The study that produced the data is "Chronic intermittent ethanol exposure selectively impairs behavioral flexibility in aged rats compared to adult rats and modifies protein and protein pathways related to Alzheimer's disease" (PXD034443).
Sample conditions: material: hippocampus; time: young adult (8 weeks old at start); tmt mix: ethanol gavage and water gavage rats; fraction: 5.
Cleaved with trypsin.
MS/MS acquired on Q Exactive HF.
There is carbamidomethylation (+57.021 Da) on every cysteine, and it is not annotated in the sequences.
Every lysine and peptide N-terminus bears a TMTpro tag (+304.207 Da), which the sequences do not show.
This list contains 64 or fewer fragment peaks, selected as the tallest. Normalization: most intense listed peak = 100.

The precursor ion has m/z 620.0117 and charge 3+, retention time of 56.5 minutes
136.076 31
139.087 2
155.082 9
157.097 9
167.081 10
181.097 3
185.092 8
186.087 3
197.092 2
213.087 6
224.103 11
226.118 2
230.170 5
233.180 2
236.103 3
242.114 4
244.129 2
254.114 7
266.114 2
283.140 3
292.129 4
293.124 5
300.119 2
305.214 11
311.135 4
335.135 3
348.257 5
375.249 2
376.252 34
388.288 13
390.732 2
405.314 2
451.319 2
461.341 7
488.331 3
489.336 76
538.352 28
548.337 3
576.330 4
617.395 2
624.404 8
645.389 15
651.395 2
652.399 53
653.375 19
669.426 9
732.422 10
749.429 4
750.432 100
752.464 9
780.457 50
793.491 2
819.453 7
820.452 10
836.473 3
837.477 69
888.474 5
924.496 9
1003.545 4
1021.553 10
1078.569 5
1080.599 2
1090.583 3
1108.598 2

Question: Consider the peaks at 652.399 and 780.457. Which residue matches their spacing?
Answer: With a residue mass of 128.059, glutamine (Q) matches the gap of 128.058.

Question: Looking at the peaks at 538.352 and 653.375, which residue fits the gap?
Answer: Subtraction gives 115.023, which matches the residue mass of aspartate (D) (115.027).

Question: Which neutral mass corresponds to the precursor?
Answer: 1857.013 Da, calculated as (m/z − 1.00728) × 3.

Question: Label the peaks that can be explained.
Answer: [(538.35, "y2 +KS"), (653.38, "y3 +D"), (750.43, "y4 +P"), (924.50, "y6 +SS"), (1078.57, "y8 +GP"), (376.25, "b1 +A"), (489.34, "b2 +I"), (652.40, "b3 +Y"), (780.46, "b4 +Q"), (837.48, "b5 +G"), (1108.60, "b8 +PSS"), (732.42, "y4-H2O"), (820.45, "b5-NH3"), (1003.55, "b7-H2O"), (1090.58, "b8-H2O"), (348.26, "a1"), (461.34, "a2"), (624.40, "a3"), (752.46, "a4"), (1080.60, "a8"), (155.08, "internal GP"), (157.10, "internal PS-CO"), (167.08, "internal PS-H2O"), (185.09, "internal PS"), (186.09, "internal QG"), (213.09, "internal PD"), (224.10, "internal GPS-H2O"), (242.11, "internal GPS"), (283.14, "internal QGP"), (292.13, "internal YQ"), (300.12, "internal SPD"), (548.34, "internal DK"), (645.39, "internal PDK"), (136.08, "immonium Y"), (305.21, "intact tag")]

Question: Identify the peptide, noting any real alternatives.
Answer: AIYQGPSSPDKS
Confidence in the match: firm, 99%
Other possibilities: none